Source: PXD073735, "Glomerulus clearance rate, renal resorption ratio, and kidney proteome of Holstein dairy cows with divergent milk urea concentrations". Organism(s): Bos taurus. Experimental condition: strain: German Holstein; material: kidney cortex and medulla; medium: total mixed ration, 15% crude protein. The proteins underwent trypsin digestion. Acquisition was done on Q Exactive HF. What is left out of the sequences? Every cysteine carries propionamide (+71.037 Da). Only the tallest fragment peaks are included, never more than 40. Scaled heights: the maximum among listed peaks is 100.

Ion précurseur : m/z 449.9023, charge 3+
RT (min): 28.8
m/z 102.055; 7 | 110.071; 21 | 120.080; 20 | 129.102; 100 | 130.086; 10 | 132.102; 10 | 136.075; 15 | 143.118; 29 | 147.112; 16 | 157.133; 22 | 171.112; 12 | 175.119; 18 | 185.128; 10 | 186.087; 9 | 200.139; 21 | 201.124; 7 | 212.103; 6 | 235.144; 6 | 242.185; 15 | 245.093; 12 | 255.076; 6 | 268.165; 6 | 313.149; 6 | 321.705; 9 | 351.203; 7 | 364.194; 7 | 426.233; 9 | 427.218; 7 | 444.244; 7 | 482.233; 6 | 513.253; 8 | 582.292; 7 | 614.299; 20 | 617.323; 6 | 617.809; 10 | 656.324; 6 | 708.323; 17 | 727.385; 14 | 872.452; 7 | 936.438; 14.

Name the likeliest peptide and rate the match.
LANIDEEM[Oxidation]LRK (99%)

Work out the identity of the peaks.
ion	m/z
y1+	147.112
y7+	936.438
y9++	582.292
y10++	617.809
b2+	185.128
b6+	656.324
y1-H2O+	129.102
y1-NH3+	130.086
y3-NH3++	200.139
y7-CH4SO+	872.452
a2+	157.133
immonium E	102.055